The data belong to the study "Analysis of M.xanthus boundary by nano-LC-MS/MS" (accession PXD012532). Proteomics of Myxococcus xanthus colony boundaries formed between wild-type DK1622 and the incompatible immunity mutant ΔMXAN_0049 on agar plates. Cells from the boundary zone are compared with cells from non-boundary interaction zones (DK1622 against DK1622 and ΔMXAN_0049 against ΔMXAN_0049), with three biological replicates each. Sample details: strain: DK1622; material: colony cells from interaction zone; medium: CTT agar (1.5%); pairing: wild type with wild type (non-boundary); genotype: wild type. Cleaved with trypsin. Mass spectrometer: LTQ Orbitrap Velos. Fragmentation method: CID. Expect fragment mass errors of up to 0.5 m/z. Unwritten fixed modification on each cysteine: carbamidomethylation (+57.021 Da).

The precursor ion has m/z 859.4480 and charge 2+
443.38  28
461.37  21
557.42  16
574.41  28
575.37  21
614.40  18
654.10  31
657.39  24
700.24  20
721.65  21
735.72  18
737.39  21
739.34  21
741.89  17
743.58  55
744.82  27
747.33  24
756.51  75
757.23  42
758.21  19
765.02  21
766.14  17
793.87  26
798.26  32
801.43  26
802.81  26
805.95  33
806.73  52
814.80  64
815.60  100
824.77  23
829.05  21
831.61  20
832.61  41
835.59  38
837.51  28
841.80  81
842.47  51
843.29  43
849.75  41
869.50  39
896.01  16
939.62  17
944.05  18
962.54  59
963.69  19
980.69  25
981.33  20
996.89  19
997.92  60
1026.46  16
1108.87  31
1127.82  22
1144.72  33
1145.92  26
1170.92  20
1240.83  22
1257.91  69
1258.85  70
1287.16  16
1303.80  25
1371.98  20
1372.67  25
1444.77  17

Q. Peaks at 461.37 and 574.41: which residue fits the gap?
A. The observed gap, 113.04, agrees with the residue mass of leucine or isoleucine (L/I), 113.08.

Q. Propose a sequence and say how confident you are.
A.
1) NTAQNQVIQFLNTGVA | confident

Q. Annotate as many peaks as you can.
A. 443.38 [y5-H2O]; 461.37 [y5]; 557.42 [y6-NH3]; 574.41 [y6]; 657.39 [b6]; 721.65 [y7]; 739.34 [b7-NH3]; 756.51 [b7]; 831.61 [y8-H2O]; 849.75 [y8]; 869.50 [b8]; 962.54 [y9]; 963.69 [y9 isotope]; 980.69 [b9-NH3]; 1127.82 [b10-NH3]; 1144.72 [b10]; 1145.92 [b10 isotope]; 1240.83 [b11-NH3]; 1257.91 [b11]; 1303.80 [y12]; 1371.98 [b12]

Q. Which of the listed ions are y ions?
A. y5, y6, y7, y8, y9 and y12.

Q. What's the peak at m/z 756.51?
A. m/z: 756.51 | Ion: b7 | Description: the first 7 residues (NTAQNQV), charge 1+